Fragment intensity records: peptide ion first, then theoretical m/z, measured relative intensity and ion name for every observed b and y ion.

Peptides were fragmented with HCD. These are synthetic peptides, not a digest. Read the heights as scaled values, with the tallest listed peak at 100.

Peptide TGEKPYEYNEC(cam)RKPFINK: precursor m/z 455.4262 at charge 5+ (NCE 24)
131.081	15	y2++
147.113	13	y1+
159.076	33	b2+
261.156	5	y2+
261.158	5	y4++
309.684	10	y5++
338.669	3	b6++
354.867	17	y8+++
374.240	5	y3+
397.882	2	y9+++
403.190	3	b7++
416.214	3	b4+
435.896	7	y10+++
490.250	28	y11+++
521.308	2	y4+
531.797	11	y8++
533.265	13	y12+++
587.619	8	y13+++
596.319	26	y9++
618.361	8	y5+
619.970	100	y14+++
653.340	23	y10++
662.668	19	y15+++
676.330	6	b6+
734.872	15	y11++
799.393	7	y12++
805.373	3	b7+
880.925	4	y13++

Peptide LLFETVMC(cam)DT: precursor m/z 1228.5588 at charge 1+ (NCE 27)
374.244	34	b3+
395.123	66	y3+
526.164	51	y4+
604.334	74	b5+
703.403	100	b6+
834.443	53	b7+
1109.501	48	b9+

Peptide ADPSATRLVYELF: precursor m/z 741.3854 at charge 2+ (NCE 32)
166.086	90	y1+
187.071	19	b2+
279.170	96	y2+
284.124	2	b3+
371.156	3	b4+
406.717	4	b8++
408.213	4	y3+
442.193	5	b5+
456.251	7	b9++
537.783	7	b10++
543.241	2	b6+
571.276	7	y4+
602.304	14	b11++
648.353	11	y11++
658.846	2	b12++
699.342	9	b7+
812.426	18	b8+
911.495	54	b9+
939.530	5	y7+
1040.578	16	y8+
1074.558	28	b10+
1111.615	16	y9+
1198.647	18	y10+
1203.600	100	b11+
1295.699	19	y11+
1316.684	11	b12+

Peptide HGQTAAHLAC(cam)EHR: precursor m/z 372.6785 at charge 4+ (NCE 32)
156.593	13	y2++
175.119	48	y1+
195.088	45	b2+
212.601	7	b4++
301.129	18	y4++
308.149	32	y7+++
312.178	64	y2+
323.146	12	b3+
336.648	21	y5++
352.167	45	b7++
393.190	11	y6++
408.709	15	b8++
424.194	35	b4+
441.220	24	y3+
461.719	28	y7++
495.231	18	b5+
497.238	11	y8++
566.268	39	b6+
583.280	12	y10++
601.251	42	y4+
672.288	100	y5+
703.327	9	b7+
785.372	70	y6+

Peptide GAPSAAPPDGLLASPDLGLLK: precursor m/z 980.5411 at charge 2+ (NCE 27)
147.113	2	y1+
260.197	3	y2+
313.151	2	b4+
384.188	10	b5+
430.302	2	y4+
455.225	30	b6+
543.386	4	y5+
552.278	3	b7+
704.906	3	y14++
753.432	100	y15++
755.466	6	y7+
788.951	5	y16++
842.498	5	y8+
913.535	5	y9+
916.512	10	y19++
934.463	2	b11+
1026.619	4	y10+
1047.547	1	b12+
1118.584	2	b13+
1196.725	3	y12+
1205.616	1	b14+
1311.752	2	y13+
1408.805	9	y14+
1505.857	47	y15+
1576.895	5	y16+

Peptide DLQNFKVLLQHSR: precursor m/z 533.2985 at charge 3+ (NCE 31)
175.119	13	y1+
200.109	12	y3++
229.118	50	b2+
262.151	23	y2+
264.138	2	y4++
320.680	17	y5++
357.177	13	b3+
373.695	3	b6++
377.222	15	y6++
399.210	66	y3+
426.756	10	y7++
471.220	3	b4+
490.804	29	y8++
527.268	95	y4+
564.338	39	y9++
618.288	20	b5+
621.359	97	y10++
640.353	83	y5+
668.872	13	b11++
685.389	100	y11++
746.383	7	b6+
753.437	76	y6+
845.452	35	b7+
852.505	58	y7+
958.536	18	b8+
980.600	16	y8+
1071.620	3	b9+
1127.668	7	y9+

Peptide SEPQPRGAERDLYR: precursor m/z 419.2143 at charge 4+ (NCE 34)
175.119	7	y1+
217.082	9	b2+
338.182	2	y2+
361.701	4	y5++
379.204	1	y9+++
411.555	15	y10+++
426.222	1	y6++
451.266	7	y3+
454.241	7	y11+++
461.741	1	y7++
486.592	100	y12+++
490.251	4	y8++
529.606	1	y13+++
566.293	3	y4+
568.302	1	y9++
616.828	4	y10++
680.858	1	y11++
979.496	1	y8+

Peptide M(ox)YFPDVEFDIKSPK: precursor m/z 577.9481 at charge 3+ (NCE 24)
147.113	1	y1+
244.166	2	y2+
286.692	3	y5++
311.106	19	b2+
331.198	5	y3+
344.205	1	y6++
417.740	7	y7++
458.174	18	b3+
459.293	2	y4+
482.261	3	y8++
531.795	8	y9++
572.377	3	y5+
589.309	4	y10++
637.835	100	y11++
670.254	3	b5+
687.404	5	y6+
711.369	61	y12++
769.323	3	b6+
792.901	9	y13++
834.472	8	y7+
898.365	3	b7+
963.515	4	y8+
1062.583	1	y9+
1160.460	1	b9+
1177.610	1	y10+
1274.663	1	y11+

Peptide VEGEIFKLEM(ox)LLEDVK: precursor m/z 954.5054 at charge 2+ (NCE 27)
147.113	35	y1+
229.118	26	b2+
246.181	100	y2+
286.140	11	b3+
361.208	36	y3+
415.182	51	b4+
490.251	39	y4+
528.266	23	b5+
596.800	7	b10++
603.335	22	y5+
617.342	3	y10++
653.342	12	b11++
675.335	19	b6+
690.876	12	y11++
709.884	13	b12++
716.419	11	y6+
747.418	21	y12++
774.405	9	b13++
803.430	18	b7+
811.939	8	y13++
831.918	44	b14++
840.450	92	y14++
863.454	16	y7+
881.453	4	b15++
904.971	26	y15++
916.514	33	b8+
992.497	33	y8+
1045.556	23	b9+
1105.581	55	y9+
1192.592	11	b10+
1233.676	40	y10+
1305.676	15	b11+
1380.744	60	y11+
1418.760	18	b12+
1493.828	11	y12+
1547.803	15	b13+
1662.829	56	b14+
1679.892	6	y14+
1761.898	12	b15+

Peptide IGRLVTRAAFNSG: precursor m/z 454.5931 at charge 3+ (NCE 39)
163.071	73	y2+
171.113	15	b2+
327.214	34	b3+
398.761	67	b7++
434.280	35	b8++
440.298	8	b4+
469.798	100	b9++
495.220	17	y5+
539.366	11	b5+
543.333	66	b10++
566.257	6	y6+
600.354	80	b11++
640.414	6	b6+
938.589	7	b9+

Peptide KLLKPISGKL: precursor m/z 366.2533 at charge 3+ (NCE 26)
132.102	25	y1+
202.629	1	y4++
242.186	43	b2+
260.197	16	y2+
290.713	6	b5++
307.697	60	y6++
317.218	15	y3+
347.255	3	b6++
355.270	20	b3+
371.745	30	y7++
404.250	100	y4+
419.281	7	b8++
428.287	29	y8++
483.365	16	b4+
484.829	66	y9++
517.334	24	y5+
580.418	2	b5+
614.387	99	y6+
693.502	2	b6+
742.482	31	y7+
780.534	1	b7+
837.556	8	b8+
855.566	12	y8+

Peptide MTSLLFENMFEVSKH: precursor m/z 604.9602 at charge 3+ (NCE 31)
156.077	100	y1+
233.095	74	b2+
235.640	2	y4++
300.161	2	y5++
320.127	10	b3+
371.204	48	y3+
373.695	9	y6++
433.212	7	b4+
439.215	4	y7++
470.272	36	y4+
496.237	15	y8++
546.296	7	b5+
560.758	19	y9++
599.315	47	y5+
634.292	81	y10++
690.834	78	y11++
693.364	3	b6+
746.383	59	y6+
747.376	43	y12++
790.893	65	y13++
822.407	3	b7+
841.416	36	y14++
877.424	19	y7+
936.450	6	b8+
991.467	37	y8+
1067.490	3	b9+
1120.509	40	y9+
1267.578	42	y10+
1380.662	11	y11+